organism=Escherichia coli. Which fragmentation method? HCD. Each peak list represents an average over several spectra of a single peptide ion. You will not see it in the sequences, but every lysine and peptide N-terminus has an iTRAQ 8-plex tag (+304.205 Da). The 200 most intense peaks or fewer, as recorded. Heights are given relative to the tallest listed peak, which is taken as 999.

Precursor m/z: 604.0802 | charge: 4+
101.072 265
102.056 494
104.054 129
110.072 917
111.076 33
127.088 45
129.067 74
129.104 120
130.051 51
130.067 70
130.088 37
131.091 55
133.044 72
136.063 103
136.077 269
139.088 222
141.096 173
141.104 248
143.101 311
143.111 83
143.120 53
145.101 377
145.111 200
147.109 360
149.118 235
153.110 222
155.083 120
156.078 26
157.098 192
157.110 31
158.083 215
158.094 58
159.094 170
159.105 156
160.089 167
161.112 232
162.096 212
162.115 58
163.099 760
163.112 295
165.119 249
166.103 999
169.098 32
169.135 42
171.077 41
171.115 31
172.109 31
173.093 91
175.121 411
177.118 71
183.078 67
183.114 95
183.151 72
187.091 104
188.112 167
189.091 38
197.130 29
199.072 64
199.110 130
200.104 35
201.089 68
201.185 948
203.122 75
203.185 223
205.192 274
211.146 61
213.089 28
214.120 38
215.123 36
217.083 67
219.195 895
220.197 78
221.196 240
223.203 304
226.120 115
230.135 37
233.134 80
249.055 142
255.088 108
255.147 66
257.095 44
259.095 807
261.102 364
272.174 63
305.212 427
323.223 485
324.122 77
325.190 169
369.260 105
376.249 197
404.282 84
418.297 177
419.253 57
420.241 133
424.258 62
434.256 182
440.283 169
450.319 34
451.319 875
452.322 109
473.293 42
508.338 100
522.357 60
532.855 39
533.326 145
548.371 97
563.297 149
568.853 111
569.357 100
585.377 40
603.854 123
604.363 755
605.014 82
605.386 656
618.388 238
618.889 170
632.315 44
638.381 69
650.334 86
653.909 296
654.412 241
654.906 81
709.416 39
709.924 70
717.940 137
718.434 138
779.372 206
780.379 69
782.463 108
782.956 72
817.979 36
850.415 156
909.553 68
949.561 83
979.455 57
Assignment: EESEAEQAVARPQVTVIPR, probable, 90%
PTMs: only the fixed ones
Calculated monoisotopic mass: 2412.2916 Da
Bond coverage: 14 of 18
Protein: Poly(A) polymerase I (pcnB, P0ABF1)
Species: Escherichia coli
Ion assignments:
101.072	imm(Q)
102.056	imm(E)
157.110	y1-H2O
158.094	y1-NH3
175.121	y1
255.147	y2-NH3
272.174	y2
305.212	tag ion
434.256	b1
533.326	y9^2
563.297	b2
568.853	y10^2
569.357	y10^2 13C
585.377	y5
618.388	y11^2
618.889	y11^2 13C
632.315	b3-H2O
650.334	b3
653.909	y12^2
654.412	y12^2 13C
654.906	y12^2 13C2
709.416	y13-NH3^2
717.940	y13^2
718.434	y13^2 13C
779.372	b4
780.379	b4 13C
782.463	y14^2
782.956	y14^2 13C
817.979	y15^2
850.415	b5
909.553	y8
979.455	b6